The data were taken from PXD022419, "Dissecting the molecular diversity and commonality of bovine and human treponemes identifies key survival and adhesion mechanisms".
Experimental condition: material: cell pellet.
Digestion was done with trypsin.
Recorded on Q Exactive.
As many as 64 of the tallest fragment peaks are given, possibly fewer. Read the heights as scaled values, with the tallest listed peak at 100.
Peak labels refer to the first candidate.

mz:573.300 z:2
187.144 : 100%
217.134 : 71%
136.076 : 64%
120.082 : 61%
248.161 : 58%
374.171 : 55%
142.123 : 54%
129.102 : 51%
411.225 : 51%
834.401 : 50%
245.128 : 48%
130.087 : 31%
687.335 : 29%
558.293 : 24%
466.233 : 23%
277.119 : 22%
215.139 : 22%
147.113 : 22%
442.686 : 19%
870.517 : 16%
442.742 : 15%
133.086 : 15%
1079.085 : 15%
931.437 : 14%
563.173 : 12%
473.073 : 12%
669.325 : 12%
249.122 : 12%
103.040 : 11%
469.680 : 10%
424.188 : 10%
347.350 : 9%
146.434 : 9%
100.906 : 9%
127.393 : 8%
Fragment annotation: 120.082 -> immonium F, 129.102 -> y1-H2O, 130.087 -> y1-NH3, 136.076 -> immonium Y, 147.113 -> y1, 187.144 -> a2, 215.139 -> b2, 217.134 -> PF-CO internal, 245.128 -> PF internal, 248.161 -> y2, 249.122 -> FE-CO internal, 277.119 -> FE internal, 374.171 -> PFE internal, 411.225 -> y3, 424.188 -> FEF internal, 466.233 -> y7 2+, 558.293 -> y4, 669.325 -> y5-H2O, 687.335 -> y5, 834.401 -> y6
Peptide: ITPFEFYTK
Est. probability: 0.99
Molecular formula: C57H80N10O15
Calculated monoisotopic mass: 1144.5805 Da
Bonds covered: 7 of 8
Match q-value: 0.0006
Source protein: Sugar (Glycoside-Pentoside-Hexuronide) transporter (HMPREF9195_01025, A0AA87NN01)
Precursor neutral mass: 1144.585 Da